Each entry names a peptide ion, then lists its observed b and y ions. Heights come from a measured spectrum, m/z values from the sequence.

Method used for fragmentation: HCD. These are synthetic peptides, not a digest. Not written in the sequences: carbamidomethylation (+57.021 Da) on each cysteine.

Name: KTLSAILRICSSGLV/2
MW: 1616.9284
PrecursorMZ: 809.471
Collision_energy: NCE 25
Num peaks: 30
118.086 3 y1
230.150 7 b2
231.170 4 y2
343.234 4 b3
375.224 1 y4
430.266 3 b4
462.256 3 y5
501.303 7 b5
578.847 3 b10(2+)
614.387 8 b6
622.286 4 y6
622.363 5 b11(2+)
665.879 11 b12(2+)
694.390 21 b13(2+)
694.900 10 y13(2+)
727.471 8 b7
735.371 4 y7
745.424 2 y14(2+)
750.932 100 b14(2+)
883.572 6 b8
891.472 10 y8
996.656 6 b9
1004.556 14 y9
1117.640 10 y10
1156.687 4 b10
1188.677 6 y11
1243.719 3 b11
1275.709 9 y12
1388.793 7 y13
1489.841 3 y14

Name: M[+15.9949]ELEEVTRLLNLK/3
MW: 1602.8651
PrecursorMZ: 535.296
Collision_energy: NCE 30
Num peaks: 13
147.113 20 y1
260.197 8 y2
277.085 17 b2
374.240 7 y3
390.169 10 b3
429.282 9 y7(2+)
478.816 27 y8(2+)
487.324 3 y4
543.338 28 y9(2+)
607.859 70 y10(2+)
664.401 100 y11(2+)
728.922 29 y12(2+)
857.557 3 y7

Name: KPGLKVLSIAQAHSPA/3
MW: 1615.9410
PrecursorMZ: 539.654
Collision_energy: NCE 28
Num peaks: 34
187.108 100 y2
226.155 7 b2
274.140 27 y3
305.651 3 y6(2+)
312.216 2 b6(2+)
341.169 9 y7(2+)
368.758 19 b7(2+)
396.261 12 b4
397.711 6 y8(2+)
411.199 8 y4
412.274 10 b8(2+)
441.227 2 y9(2+)
468.816 20 b9(2+)
482.236 11 y5
497.769 3 y10(2+)
504.334 10 b10(2+)
524.355 7 b5
568.364 6 b11(2+)
603.882 6 b12(2+)
610.294 17 y6
623.424 6 b6
672.411 26 b13(2+)
681.331 42 y7
696.404 6 y14(2+)
715.928 68 b14(2+)
736.508 5 b7
744.930 43 y15(2+)
794.416 8 y8
823.540 7 b8
881.448 13 y9
936.624 3 b9
994.532 3 y10
1007.661 2 b10
1206.757 4 b12

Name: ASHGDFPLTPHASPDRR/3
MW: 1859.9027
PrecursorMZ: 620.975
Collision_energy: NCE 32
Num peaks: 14
159.076 14 b2
166.114 14 y2(2+)
175.119 35 y1
296.135 29 b3
331.220 22 y2
351.188 4 y6(2+)
468.184 5 b5
468.244 15 y8(2+)
518.768 8 y9(2+)
623.836 46 y11(2+)
697.370 75 y12(2+)
754.884 19 y13(2+)
783.395 100 y14(2+)
838.428 7 y7

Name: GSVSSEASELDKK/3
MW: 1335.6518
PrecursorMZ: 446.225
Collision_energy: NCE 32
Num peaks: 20
138.108 1 y2(2+)
145.061 29 b2
147.113 32 y1
244.129 16 b3
275.208 65 y2
331.161 5 b4
360.200 6 y6(2+)
390.235 21 y3
395.719 9 y7(2+)
460.240 13 y8(2+)
503.319 25 y4
503.756 39 y9(2+)
547.272 100 y10(2+)
596.806 18 y11(2+)
632.361 25 y5
719.393 73 y6
790.430 90 y7
919.473 38 y8
1006.505 31 y9
1093.537 16 y10

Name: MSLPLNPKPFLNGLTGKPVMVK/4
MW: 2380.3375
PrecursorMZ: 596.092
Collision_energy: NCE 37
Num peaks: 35
147.113 100 y1
219.080 64 b2
246.181 25 y2
287.175 13 y5(2+)
332.164 7 b3
377.222 28 y3
379.733 2 y7(2+)
429.217 2 b4
430.257 18 y8(2+)
476.290 3 y4
486.799 7 y9(2+)
500.958 3 y14(3+)
515.310 9 y10(2+)
572.331 10 y11(2+)
573.343 98 y5
576.008 3 y16(3+)
614.022 7 y17(3+)
628.873 7 y12(2+)
684.068 23 y19(3+)
701.438 9 y6
750.934 60 y14(2+)
758.459 49 y7
814.981 12 y15(2+)
859.507 77 y8
863.508 35 y16(2+)
920.529 14 y17(2+)
972.591 10 y9
977.071 5 y18(2+)
1025.598 16 y19(2+)
1029.613 22 y10
1125.656 3 y21(2+)
1143.655 20 y11
1256.740 8 y12
1403.808 2 y13
1500.861 26 y14

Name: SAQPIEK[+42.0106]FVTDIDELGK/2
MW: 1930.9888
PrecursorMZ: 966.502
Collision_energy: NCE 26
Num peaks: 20
147.113 2 y1
159.076 4 b2
204.134 9 y2
287.135 4 b3
317.218 4 y3
497.272 2 b5
561.288 4 y5
626.314 3 b6
718.369 3 y12(2+)
789.399 5 y7
796.420 9 b7
823.438 100 y14(2+)
887.467 3 y15(2+)
890.447 18 y8
943.488 4 b8
989.515 14 y9
1136.583 25 y10
1306.689 13 y11
1435.731 13 y12
1645.868 25 y14

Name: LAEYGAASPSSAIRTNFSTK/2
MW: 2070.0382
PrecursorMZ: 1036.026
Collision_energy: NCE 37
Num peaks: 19
147.113 12 y1
185.128 48 b2
248.160 9 y2
314.171 35 b3
335.193 11 y3
605.293 8 b6
654.849 15 y12(2+)
698.365 11 y13(2+)
853.453 9 y7
879.444 8 y17(2+)
966.537 9 y8
979.484 14 y19(2+)
1124.606 12 y10
1211.638 14 y11
1308.691 100 y12
1395.723 58 y13
1466.760 45 y14
1537.797 12 y15
1594.818 30 y16

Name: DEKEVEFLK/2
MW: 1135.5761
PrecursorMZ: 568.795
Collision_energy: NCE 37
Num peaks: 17
147.113 100 y1
245.077 15 b2
260.197 51 y2
365.666 2 b6(2+)
373.172 8 b3
407.265 42 y3
446.761 29 y7(2+)
502.214 23 b4
511.282 6 y8(2+)
536.308 29 y4
601.283 11 b5
635.376 39 y5
730.325 14 b6
764.419 59 y6
877.394 7 b7
892.514 21 y7
990.478 1 b8

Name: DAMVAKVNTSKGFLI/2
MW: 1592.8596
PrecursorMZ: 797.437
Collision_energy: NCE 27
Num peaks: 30
187.071 16 b2
245.186 21 y2
318.112 100 b3
392.254 3 y3
417.180 60 b4
449.276 2 y4
488.217 38 b5
553.832 10 y10(2+)
577.371 16 y5
589.351 25 y11(2+)
601.814 18 b12(2+)
616.312 8 b6
638.885 23 y12(2+)
664.403 14 y6
675.348 39 b13(2+)
704.405 22 y13(2+)
715.381 36 b7
731.890 47 b14(2+)
739.924 23 y14(2+)
765.451 15 y7
829.424 16 b8
879.493 34 y8
930.471 13 b9
978.562 37 y9
1017.503 12 b10
1106.657 29 y10
1177.694 36 y11
1202.620 6 b12
1276.762 10 y12
1349.688 4 b13